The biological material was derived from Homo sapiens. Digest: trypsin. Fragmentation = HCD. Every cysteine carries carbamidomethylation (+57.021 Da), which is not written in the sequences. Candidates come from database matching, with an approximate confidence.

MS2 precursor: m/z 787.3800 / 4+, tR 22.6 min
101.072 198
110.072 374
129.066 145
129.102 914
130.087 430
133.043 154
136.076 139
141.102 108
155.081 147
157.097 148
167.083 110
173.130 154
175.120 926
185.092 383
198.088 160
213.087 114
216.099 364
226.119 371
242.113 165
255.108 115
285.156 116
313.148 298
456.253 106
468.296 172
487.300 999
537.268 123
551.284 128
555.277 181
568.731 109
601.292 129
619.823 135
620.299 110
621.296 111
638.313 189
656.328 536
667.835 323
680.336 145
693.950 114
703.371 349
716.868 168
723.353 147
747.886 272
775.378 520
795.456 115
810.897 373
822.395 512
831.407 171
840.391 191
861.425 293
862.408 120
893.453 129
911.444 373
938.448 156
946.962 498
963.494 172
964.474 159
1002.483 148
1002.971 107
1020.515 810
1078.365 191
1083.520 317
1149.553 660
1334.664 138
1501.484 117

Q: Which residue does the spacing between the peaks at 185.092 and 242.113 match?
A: The distance between the peaks is 57.021, which fits the residue mass of glycine (G), 57.021.

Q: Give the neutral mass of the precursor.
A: 3145.491 Da, from (m/z − 1.00728) × 4.

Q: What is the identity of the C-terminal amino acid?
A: Arginine (R)

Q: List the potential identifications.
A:
#1 SPGALETPSAAGSQGNTASQGKEGPYSEPSKR [99%]

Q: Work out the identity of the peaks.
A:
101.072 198 imm(Q)
110.072 374 ?
129.066 145 internal GA
129.102 914 ?
130.087 430 ?
133.043 154 ?
136.076 139 imm(Y)
141.102 108 ?
155.081 147 internal PG
157.097 148 a(2)
167.083 110 b(2)-H2O
173.130 154 ?
175.120 926 y(1)
185.092 383 b(2)
198.088 160 internal SQ-H2O
213.087 114 ?
216.099 364 internal SQ
226.119 371 internal PGA
242.113 165 b(3)
255.108 115 ?
285.156 116 a(4)
313.148 298 b(4)
456.253 106 ?
468.296 172 ?
487.300 999 y(4)
537.268 123 b(6)-H2O
551.284 128 ?
555.277 181 b(6)
568.731 109 ?
601.292 129 ?
619.823 135 ?
620.299 110 ?
621.296 111 ?
638.313 189 b(7)-H2O
656.328 536 b(7)
667.835 323 y(12)^2
680.336 145 ?
693.950 114 ?
703.371 349 y(6)
716.868 168 ?
723.353 147 y(13)-NH3^2
747.886 272 ?
775.378 520 y(14)^2
795.456 115 ?
810.897 373 y(15)^2
822.395 512 b(9)-H2O
831.407 171 ?
840.391 191 ?
861.425 293 y(16)^2
862.408 120 ?
893.453 129 b(10)-H2O
911.444 373 b(10)
938.448 156 y(18)-NH3^2
946.962 498 y(18)^2
963.494 172 y(8)
964.474 159 b(11)-H2O
1002.483 148 y(9)-H2O
1002.971 107 ?
1020.515 810 y(9)
1078.365 191 ?
1083.520 317 b(24)-H2O^2
1149.553 660 y(10)
1334.664 138 y(12)
1501.484 117 ?

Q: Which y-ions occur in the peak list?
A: y1, y4, y6, y8, y9, y10, y12, y14, y15, y16 and y18.

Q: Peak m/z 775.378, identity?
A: That's y(14)^2 at m/z 775.378, in other words the last 14 residues (SQGKEGPYSEPSKR), charge 2+.

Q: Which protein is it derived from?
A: PALM2-AKAP2 fusion protein (PALM2AKAP2, Q9Y2D5), residues 624 to 655.